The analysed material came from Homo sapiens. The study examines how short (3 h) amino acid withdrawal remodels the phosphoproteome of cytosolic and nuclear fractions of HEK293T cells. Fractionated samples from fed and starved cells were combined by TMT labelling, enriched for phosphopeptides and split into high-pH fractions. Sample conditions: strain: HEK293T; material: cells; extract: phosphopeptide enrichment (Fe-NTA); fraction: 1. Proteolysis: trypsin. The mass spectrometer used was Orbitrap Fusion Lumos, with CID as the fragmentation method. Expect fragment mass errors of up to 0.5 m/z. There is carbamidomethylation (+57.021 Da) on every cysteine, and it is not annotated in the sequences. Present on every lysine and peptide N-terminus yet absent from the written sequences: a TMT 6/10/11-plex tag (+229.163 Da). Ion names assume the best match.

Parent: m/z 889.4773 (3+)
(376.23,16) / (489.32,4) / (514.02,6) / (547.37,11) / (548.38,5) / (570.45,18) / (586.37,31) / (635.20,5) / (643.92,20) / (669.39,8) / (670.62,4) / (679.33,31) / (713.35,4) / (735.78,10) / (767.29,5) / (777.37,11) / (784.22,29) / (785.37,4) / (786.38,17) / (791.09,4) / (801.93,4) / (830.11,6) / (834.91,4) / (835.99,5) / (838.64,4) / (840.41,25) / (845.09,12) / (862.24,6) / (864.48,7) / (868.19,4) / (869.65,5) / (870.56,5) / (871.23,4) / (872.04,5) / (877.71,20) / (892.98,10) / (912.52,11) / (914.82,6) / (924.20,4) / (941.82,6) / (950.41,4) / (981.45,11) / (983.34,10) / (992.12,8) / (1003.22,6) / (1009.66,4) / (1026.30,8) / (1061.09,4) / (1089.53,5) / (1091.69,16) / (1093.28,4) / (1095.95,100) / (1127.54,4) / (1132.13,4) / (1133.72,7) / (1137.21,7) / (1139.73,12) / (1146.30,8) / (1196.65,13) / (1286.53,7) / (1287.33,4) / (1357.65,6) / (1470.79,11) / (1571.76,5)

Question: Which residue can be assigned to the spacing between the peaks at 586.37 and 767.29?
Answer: The difference is 180.92, which corresponds to threonine (T) with phosphorylation, residue mass 181.01.

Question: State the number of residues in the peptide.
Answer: Residues: 19.

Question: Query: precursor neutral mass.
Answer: 2665.410 Da = 3 × (m/z − 1.00728).

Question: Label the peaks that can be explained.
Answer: 376.23 = y1 +K | 489.32 = y2 +L | 586.37 = y3 +P | 767.29 = y4 +T(ph) | 981.45 = y6 +VD | 1095.95 = y7 +N | 1196.65 = y8 +T | 877.71 = y13++ | 713.35 = b4 | 912.52 = b6 +AQ | 1026.30 = b7 +N | 1139.73 = b8 +L | 570.45 = b8++ | 1286.53 = b9 +M(ox) | 643.92 = b9++ | 1357.65 = b10 +A | 679.33 = b10++ | 1470.79 = b11 +L | 735.78 = b11++ | 1571.76 = b12 +T | 786.38 = b12++ | 950.41 = b15++ +NVD | 1089.53 = b17++ +T(ph)P | 1146.30 = b18++ +L | 669.39 = y4-H3PO4 | 864.48 = y5-H2O | 777.37 = b12-H2O++ | 992.12 = b16-H3PO4++ | 1137.21 = b18-H2O++ | 784.22 = b5 or y5-H3PO4 | 892.98 = b14++ or y14-H3PO4++

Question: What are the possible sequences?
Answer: ILQEAQNLM(ox)ALTNVDT(ph)PLK
P(correct): 0.99